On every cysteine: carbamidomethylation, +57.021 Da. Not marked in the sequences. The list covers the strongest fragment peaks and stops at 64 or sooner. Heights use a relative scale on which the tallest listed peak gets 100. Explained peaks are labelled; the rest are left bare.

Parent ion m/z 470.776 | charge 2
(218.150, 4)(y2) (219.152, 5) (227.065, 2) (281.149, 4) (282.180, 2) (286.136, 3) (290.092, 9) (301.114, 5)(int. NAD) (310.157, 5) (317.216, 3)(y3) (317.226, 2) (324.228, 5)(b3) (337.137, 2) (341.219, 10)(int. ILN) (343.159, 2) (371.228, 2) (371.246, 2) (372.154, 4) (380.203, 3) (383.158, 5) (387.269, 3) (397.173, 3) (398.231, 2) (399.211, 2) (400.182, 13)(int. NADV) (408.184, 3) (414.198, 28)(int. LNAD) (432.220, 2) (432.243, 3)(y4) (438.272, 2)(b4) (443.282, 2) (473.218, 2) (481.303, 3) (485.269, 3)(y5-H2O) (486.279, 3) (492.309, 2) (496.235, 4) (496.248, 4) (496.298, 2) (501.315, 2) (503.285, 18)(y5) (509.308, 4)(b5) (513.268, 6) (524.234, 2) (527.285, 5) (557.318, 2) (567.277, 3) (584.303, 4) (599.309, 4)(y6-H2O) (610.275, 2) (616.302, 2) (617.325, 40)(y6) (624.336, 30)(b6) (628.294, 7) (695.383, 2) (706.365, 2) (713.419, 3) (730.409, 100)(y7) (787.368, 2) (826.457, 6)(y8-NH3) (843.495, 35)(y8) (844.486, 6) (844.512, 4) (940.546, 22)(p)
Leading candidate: PILNADVAK
Confidence: near certain
PTMs: none; Bond coverage: 7 of 8; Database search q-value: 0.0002; Species: Caulobacter vibrioides; Observed mass: 939.537 Da; Specificity: one end was not made by the enzyme

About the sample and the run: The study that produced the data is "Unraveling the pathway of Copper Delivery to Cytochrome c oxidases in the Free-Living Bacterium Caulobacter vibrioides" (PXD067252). The sample analysed here came from Caulobacter vibrioides NA1000. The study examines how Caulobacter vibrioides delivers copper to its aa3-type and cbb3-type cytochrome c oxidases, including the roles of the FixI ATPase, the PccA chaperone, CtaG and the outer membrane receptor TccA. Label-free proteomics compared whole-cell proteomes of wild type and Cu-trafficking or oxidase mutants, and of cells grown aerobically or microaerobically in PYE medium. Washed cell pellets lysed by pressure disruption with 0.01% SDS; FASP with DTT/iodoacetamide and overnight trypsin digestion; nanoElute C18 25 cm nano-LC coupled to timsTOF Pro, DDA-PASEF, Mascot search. Recorded for this sample: strain: NA1000; material: whole cells. The protein sample was treated with trypsin for digestion. The data come from timsTOF Pro.